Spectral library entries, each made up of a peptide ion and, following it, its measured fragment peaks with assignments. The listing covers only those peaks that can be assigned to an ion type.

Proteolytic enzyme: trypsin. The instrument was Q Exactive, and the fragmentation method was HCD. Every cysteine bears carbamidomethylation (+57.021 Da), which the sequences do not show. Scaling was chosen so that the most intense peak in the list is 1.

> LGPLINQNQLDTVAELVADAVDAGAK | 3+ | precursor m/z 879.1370
BEGIN PEAKS
129.102	0.043 [y1-H2O+];
130.086	0.030 [y1-NH3+];
147.113	0.039 [y1+];
185.164	0.058 [internal LV-CO];
201.087	0.172 [internal AE];
213.159	0.080 [internal LV];
275.171	0.071 [y3+];
314.170	0.063 [internal AEL];
346.206	0.340 [y4+];
353.253	0.074 [a4+];
381.246	0.065 [b4+];
461.234	0.256 [y5+];
466.338	0.069 [a5+];
494.333	0.488 [b5+];
560.302	0.207 [y6+];
631.340	0.310 [y7+];
746.367	0.544 [y8+];
817.404	1.000 [y9+];
916.472	0.862 [y10+];
978.532	0.178 [b9+];
1029.554	0.235 [y11+];
1091.615	0.166 [b10+];
1158.587	0.286 [y12+];
1229.637	0.222 [y13+];
1289.689	0.231 [b12-H2O+];
1290.700	0.310 [b12-H2O+ isotope];
1307.686	0.202 [b12+]
END PEAKS
Chance of being right: 99%

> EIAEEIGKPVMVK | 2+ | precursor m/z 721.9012
BEGIN PEAKS
129.102	0.317 [y1-H2O+];
130.086	0.130 [y1-NH3+];
147.113	0.294 [y1+];
186.124	0.097 [internal GK];
197.129	0.188 [internal PV];
201.088	0.373 [internal AE];
215.139	0.757 [a2+];
243.134	0.298 [b2+];
246.180	0.078 [y2+];
259.091	0.080 [internal EE];
296.161	0.301 [b3-H2O+];
314.172	0.124 [b3+];
330.129	0.354 [internal AEE];
377.224	0.089 [y3+];
443.216	0.159 [b4+];
500.800	0.097 [y9++];
554.248	0.110 [b5-H2O+];
572.262	0.130 [b5+];
573.345	0.760 [y5+];
600.837	0.471 [y11++];
601.338	0.485 [y11++ isotope];
657.369	0.126 [y12++];
712.894	0.372 [precursor-H2O++];
758.460	1.000 [y7+];
871.538	0.549 [y8+];
1000.583	0.369 [y9+];
1129.641	0.181 [y10+];
1200.659	0.388 [y11+];
1201.672	0.427 [y11+ isotope]
END PEAKS
Chance of being right: 99%

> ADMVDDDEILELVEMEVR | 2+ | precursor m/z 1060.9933
BEGIN PEAKS
159.077	0.016 [a2+];
175.119	0.116 [y1+];
187.071	0.036 [b2+];
203.121	0.026 [internal MV-CO];
215.101	0.014 [internal VD];
231.115	0.022 [internal MV];
243.135	0.014 [internal EI];
245.077	0.024 [internal DE];
247.075	0.060 [internal DM];
257.162	0.014 [y2-NH3+];
274.187	0.208 [y2+];
290.116	0.021 [a3+];
300.101	0.022 [b3-H2O+];
318.112	0.367 [b3+];
330.129	0.017 [internal VDD];
346.087	0.031 [internal DDD];
346.143	0.058 [internal DMV];
358.160	0.026 [internal DEI];
360.104	0.030 [internal DDE];
389.185	0.113 [a4+];
403.230	0.135 [y3+];
417.180	0.071 [b4+];
445.155	0.027 [internal VDDD];
475.130	0.073 [internal DDDE];
534.270	0.297 [y4+];
629.226	0.027 [b6-H2O+];
645.297	0.030 [y5-H2O+];
663.312	0.546 [y5+];
744.247	0.029 [b7-H2O+];
762.257	0.036 [b7+];
762.381	0.430 [y6+];
875.465	0.494 [y7+];
891.305	0.121 [b8+];
1004.514	0.539 [y8+];
1117.593	1.000 [y9+];
1230.679	0.374 [y10+];
1474.756	0.187 [y12+];
1589.780	0.175 [y13+];
1704.794	0.384 [y14+]
END PEAKS
Chance of being right: 99%